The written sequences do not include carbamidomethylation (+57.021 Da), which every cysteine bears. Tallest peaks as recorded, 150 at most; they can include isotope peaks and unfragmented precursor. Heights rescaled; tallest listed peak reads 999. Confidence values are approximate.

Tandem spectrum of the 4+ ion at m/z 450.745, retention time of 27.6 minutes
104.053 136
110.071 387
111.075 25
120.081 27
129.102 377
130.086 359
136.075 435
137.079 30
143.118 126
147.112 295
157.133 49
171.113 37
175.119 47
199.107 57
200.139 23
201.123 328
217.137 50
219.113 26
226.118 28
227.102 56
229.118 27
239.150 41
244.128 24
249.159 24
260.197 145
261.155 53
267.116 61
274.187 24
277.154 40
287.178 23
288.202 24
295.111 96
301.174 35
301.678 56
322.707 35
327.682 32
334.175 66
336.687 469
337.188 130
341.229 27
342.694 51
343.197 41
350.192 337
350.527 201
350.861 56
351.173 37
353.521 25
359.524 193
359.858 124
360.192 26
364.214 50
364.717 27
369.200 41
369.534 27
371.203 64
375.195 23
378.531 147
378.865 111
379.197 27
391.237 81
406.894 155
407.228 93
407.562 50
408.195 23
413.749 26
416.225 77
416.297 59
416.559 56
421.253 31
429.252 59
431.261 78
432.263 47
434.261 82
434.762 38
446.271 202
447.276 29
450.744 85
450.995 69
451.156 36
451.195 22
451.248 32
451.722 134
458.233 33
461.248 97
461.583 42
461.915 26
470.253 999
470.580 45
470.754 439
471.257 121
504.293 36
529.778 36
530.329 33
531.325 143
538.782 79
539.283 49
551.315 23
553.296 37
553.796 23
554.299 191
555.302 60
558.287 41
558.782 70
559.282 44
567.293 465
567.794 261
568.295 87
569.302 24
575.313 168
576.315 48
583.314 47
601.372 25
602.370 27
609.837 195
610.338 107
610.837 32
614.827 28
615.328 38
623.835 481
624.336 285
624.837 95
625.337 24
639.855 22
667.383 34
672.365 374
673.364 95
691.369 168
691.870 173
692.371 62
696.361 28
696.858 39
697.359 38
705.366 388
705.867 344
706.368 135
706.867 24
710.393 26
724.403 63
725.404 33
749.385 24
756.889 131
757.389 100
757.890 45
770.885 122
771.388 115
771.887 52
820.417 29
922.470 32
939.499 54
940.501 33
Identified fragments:
m/z 147.112: y1 +K
m/z 260.197: y2 +I
m/z 391.237: y3 +M
m/z 554.299: y4 +Y
m/z 667.383: y5 +L
m/z 724.403: y6 +G
m/z 615.328: y10^2
m/z 371.203: b3 +VRD
m/z 458.233: b4 +S
m/z 364.214: b6^2 +LR
m/z 939.499: b8 +PD
m/z 470.253: b8^2
m/z 538.782: b9^2 +H
m/z 359.524: b9^3
m/z 567.293: b10^2 +G
m/z 378.531: b10^3
m/z 623.835: b11^2 +L
m/z 416.225: b11^3
m/z 705.366: b12^2 +Y
m/z 470.580: b12^3
m/z 770.885: b13^2 +M
m/z 129.102: y1-H2O
m/z 130.086: y1-NH3
m/z 239.150: b2-NH3
m/z 120.081: b2-NH3^2
m/z 277.154: b5-H2O^2
m/z 710.393: b6-NH3
m/z 922.470: b8-NH3
m/z 461.248: b8-H2O^2
m/z 529.778: b9-H2O^2
m/z 558.287: b10-H2O^2
m/z 558.782: b10-NH3^2
m/z 614.827: b11-H2O^2
m/z 696.361: b12-H2O^2
m/z 696.858: b12-NH3^2
m/z 450.744: parent^4
m/z 143.118: GL-CO internal
m/z 171.113: GL internal
m/z 201.123: SL internal
m/z 267.116: YM-CO internal
m/z 295.111: YM internal
m/z 334.175: GLY internal
m/z 408.195: LYM internal
m/z 104.053: imm(M)
m/z 110.071: imm(H)
m/z 136.075: imm(Y)
m/z 111.075: imm(H) M+1
m/z 137.079: imm(Y) M+1
m/z 359.858: b9^3 M+1
m/z 360.192: b9^3 M+2
m/z 364.717: b6^2 M+1
m/z 378.865: b10^3 M+1
m/z 379.197: b10^3 M+2
m/z 416.559: b11^3 M+1
m/z 450.995: parent^4 M+1
m/z 451.248: parent^4 M+2
m/z 470.754: b8^2 M+1
m/z 471.257: b8^2 M+2
m/z 539.283: b9^2 M+1
m/z 555.302: y4 M+1
m/z 559.282: b10-NH3^2 M+1
m/z 567.794: b10^2 M+1
m/z 568.295: b10^2 M+2
m/z 624.336: b11^2 M+1
m/z 624.837: b11^2 M+2
m/z 625.337: b11^2 M+3
m/z 697.359: b12-NH3^2 M+1
m/z 705.867: b12^2 M+1
m/z 706.368: b12^2 M+2
m/z 706.867: b12^2 M+3
m/z 725.404: y6 M+1
m/z 771.388: b13^2 M+1
m/z 771.887: b13^2 M+2
m/z 940.501: b8 M+1
First choice: VRDSLRPDHGLYMIK
Probability: 0.99
Calculated mass: 1798.9512 Da
Matched intensity: 64%
Cleavages seen: 11 of 14
Protein match: Titin (TTN, Q8WZ42)
Organism: Homo sapiens
Stretches of unproven order: V1-D3, P7-D8

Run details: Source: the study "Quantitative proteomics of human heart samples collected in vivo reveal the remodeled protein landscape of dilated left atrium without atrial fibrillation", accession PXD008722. Source organism: Homo sapiens. Experimental condition: material: right atrium biopsy; clinical group: mitral valve regurgitation; fraction: 3. The proteins had been digested by trypsin. Recorded with HCD fragmentation (instrument: Q Exactive).